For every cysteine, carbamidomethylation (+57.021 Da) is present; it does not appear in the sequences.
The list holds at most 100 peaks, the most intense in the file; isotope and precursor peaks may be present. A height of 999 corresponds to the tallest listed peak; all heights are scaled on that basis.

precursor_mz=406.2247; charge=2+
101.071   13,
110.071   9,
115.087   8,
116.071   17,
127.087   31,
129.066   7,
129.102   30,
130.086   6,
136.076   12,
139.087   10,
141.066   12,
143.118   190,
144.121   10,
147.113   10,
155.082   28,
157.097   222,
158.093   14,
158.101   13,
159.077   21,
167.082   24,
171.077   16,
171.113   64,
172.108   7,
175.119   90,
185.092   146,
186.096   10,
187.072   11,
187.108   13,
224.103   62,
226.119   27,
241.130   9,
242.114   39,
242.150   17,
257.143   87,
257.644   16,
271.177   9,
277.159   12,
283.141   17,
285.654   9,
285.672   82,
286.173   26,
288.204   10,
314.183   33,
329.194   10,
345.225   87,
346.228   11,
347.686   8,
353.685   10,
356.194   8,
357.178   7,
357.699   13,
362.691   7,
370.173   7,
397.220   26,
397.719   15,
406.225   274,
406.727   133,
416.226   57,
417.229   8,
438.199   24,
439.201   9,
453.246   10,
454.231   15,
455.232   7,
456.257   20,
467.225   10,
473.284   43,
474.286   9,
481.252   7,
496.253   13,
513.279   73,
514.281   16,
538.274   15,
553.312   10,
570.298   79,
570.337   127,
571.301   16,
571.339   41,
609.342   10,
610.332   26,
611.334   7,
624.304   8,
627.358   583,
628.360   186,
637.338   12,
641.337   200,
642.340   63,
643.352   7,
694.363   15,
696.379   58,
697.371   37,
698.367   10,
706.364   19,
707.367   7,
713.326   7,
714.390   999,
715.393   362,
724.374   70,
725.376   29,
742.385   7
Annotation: y1 (175.119) | y2 (288.204) | y3 (345.225) | y4 (473.284) | y5 (570.337) | y5++ (285.672) | y6 (627.358) | y6++ (314.183) | y7 (714.390) | y7++ (357.699) | b2 (185.092) | b3 (242.114) | b5 (467.225) | y1-NH3 (158.093) | y2-NH3 (271.177) | y4-NH3 (456.257) | y5-NH3 (553.312) | y5-NH3++ (277.159) | y6-NH3 (610.332) | y7-H2O (696.379) | b2-H2O (167.082) | b3-H2O (224.103) | a2 (157.097) | parent-H2O++ (397.220) | parent++ (406.225) | int GP-CO (127.087) | int GI-CO (143.118) | int GP (155.082) | int GI (171.113) | int PQ (226.119) | int GPQ (283.141) | int SGPQ (370.173) | imm(Q) (101.071) | int GI-CO isotope (144.121) | a2 isotope (158.101) | b2 isotope (186.096) | y5++ isotope (286.173) | y3 isotope (346.228) | parent-H2O++ isotope (397.719) | parent++ isotope (406.727) | y4 isotope (474.286) | y5 isotope (571.339) | y6-NH3 isotope (611.334) | y6 isotope (628.360) | y7 isotope (715.393)
Assignment: PSGPQGIR (prob. 99%)
Mods: none | Mass error: +0.1 ppm | Matched intensity: 77% | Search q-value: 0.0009 | Taxon: Homo sapiens | Neutral mass: 810.435 Da

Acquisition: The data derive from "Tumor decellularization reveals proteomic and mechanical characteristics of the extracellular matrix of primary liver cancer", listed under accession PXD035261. The biological source of the sample is Homo sapiens. For digestion, trypsin was used. MS2 spectra: HCD, acquired on Orbitrap Fusion Lumos.